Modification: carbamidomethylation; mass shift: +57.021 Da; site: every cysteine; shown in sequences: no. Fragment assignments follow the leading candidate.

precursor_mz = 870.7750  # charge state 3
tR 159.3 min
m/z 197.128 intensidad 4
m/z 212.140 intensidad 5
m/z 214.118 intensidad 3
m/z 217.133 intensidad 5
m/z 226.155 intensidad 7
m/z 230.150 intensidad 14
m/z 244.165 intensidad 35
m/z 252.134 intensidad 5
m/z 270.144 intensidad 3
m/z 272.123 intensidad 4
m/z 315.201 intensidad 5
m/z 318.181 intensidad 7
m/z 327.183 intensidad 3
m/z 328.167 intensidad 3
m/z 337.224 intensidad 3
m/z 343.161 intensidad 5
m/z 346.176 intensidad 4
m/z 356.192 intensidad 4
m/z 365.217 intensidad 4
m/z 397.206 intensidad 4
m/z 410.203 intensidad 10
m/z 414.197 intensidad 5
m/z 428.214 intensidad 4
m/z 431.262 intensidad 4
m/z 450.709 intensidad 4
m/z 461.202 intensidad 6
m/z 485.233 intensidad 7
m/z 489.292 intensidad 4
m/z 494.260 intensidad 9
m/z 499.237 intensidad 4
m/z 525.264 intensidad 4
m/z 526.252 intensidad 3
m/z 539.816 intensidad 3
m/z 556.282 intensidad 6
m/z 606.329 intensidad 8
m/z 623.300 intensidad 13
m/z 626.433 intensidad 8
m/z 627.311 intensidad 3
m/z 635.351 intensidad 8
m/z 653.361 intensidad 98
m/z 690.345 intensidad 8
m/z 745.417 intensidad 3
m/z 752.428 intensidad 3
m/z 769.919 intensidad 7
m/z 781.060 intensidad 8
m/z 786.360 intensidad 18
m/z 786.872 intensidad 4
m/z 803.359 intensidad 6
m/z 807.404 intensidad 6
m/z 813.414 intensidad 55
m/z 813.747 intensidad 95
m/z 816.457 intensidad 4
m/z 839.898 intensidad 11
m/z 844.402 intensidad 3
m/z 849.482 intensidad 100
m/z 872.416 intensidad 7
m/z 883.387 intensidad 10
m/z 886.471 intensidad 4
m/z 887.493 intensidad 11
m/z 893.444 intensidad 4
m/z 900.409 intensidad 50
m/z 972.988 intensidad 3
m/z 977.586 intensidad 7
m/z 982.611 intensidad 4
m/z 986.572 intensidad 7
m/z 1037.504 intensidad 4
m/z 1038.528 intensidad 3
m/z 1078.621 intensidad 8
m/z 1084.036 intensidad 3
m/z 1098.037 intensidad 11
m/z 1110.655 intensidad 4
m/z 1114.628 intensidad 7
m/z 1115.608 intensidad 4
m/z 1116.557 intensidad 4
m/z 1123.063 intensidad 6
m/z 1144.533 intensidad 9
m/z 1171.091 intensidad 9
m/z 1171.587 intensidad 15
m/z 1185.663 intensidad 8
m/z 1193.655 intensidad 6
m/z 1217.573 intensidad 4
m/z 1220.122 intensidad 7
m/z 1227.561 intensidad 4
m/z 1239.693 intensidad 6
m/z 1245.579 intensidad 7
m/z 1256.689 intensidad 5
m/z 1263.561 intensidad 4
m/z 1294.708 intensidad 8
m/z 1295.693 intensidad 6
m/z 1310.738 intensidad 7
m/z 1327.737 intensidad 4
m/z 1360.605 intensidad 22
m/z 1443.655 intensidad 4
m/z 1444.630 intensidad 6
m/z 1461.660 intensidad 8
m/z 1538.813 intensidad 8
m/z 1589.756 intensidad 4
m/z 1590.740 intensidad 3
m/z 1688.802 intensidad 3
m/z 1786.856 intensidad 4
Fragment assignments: y(9)+ = 849.482 | y(7)+ = 653.361 | y(23)+++ 13C = 813.747 | y(23)+++ = 813.414 | y(2)+ = 244.165 | y(22)++ 13C = 1171.587 | int PPGLEE = 623.300 | int PPGSA = 410.203 | int PPGLE = 494.260 | y(22)++ = 1171.091 | y(7)-H2O+ = 635.351 | y(13)+ = 1294.708 | y(11)+ = 1078.621 | y(15)+ = 1538.813 | int PFTDTK = 690.345 | y(22)+++ = 781.060 | y(2)-H2O+ = 226.155 | y(15)++ = 769.919 | y(7)-H2O++ = 318.181 | y(10)+ = 977.586 | b(16)-H2O++ = 872.416 | y(12)+ = 1193.655 | int PFTD = 461.202 | b(3)-H2O+ = 252.134 | y(3)+ = 315.201 | int PPGL = 365.217 | y(19)++ = 1037.504 | y(10)++ = 489.292 | int PFT = 346.176 | int PGLE = 397.206 | int PFT-H2O = 328.167 | y(8)+ = 752.428 | int PGLEE = 526.252 | y(18)++ = 972.988 | y(7)++ = 327.183 | b(3)+ = 270.144 | y(11)++ = 539.816
Leading candidate: TAPPGLEEYNPFTDTKPVPPGSAPK (prob. 0.99)
Mods: none; Chemical formula: C119H180N28O38; Precursor error: +0.7 ppm; Explained intensity: 58%; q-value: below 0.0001; From protein: Secretory carrier-associated membrane protein (scamp1, Q6P0B3); Organism: Danio rerio; Neutral mass: 2609.303 Da

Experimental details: organism=Danio rerio. Conditions of this sample: material: whole brain homogenate. The protein sample was treated with trypsin for digestion. Instrument = Q Exactive.